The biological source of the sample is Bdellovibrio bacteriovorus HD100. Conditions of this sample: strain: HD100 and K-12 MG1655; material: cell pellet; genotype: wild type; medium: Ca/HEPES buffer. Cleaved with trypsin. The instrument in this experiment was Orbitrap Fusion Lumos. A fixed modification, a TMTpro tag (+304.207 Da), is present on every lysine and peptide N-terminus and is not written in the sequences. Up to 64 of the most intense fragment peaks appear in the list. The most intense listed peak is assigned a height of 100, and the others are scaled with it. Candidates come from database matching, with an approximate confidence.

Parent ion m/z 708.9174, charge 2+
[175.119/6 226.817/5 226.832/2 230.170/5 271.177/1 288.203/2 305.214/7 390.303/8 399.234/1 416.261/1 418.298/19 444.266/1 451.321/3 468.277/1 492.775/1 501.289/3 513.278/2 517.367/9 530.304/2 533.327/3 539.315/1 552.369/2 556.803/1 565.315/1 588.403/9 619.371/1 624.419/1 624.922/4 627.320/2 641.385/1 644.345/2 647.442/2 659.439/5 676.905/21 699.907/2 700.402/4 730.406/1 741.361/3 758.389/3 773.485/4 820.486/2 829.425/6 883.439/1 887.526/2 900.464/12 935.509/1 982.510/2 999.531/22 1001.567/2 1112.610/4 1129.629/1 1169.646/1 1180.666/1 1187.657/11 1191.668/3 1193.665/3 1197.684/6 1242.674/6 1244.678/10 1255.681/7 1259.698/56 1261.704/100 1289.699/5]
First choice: IVAANNNQLR
Certainty: 99%
Modified residues: only the fixed ones
Matched intensity: 34%
Neutral mass: 1415.820 Da
Peak annotations: 999.531: y(9); 418.298: b(1); 900.464: y(8); 588.403: b(3); 517.367: b(2); 390.303: a(1); 305.214: whole tag; 829.425: y(7); 175.119: y(1); 659.439: b(4); 700.402: parent-NH3++; 1112.610: b(8)-NH3; 773.485: b(5); 758.389: y(6); 741.361: y(6)-NH3; 627.320: y(5)-NH3; 530.304: y(4); 1001.567: b(7); 644.345: y(5); 887.526: b(6); 699.907: parent-H2O++; 288.203: y(2); 513.278: y(4)-NH3; 982.510: y(9)-NH3; 1129.629: b(8); 271.177: y(2)-NH3; 416.261: y(3); 399.234: y(3)-NH3; 883.439: y(8)-NH3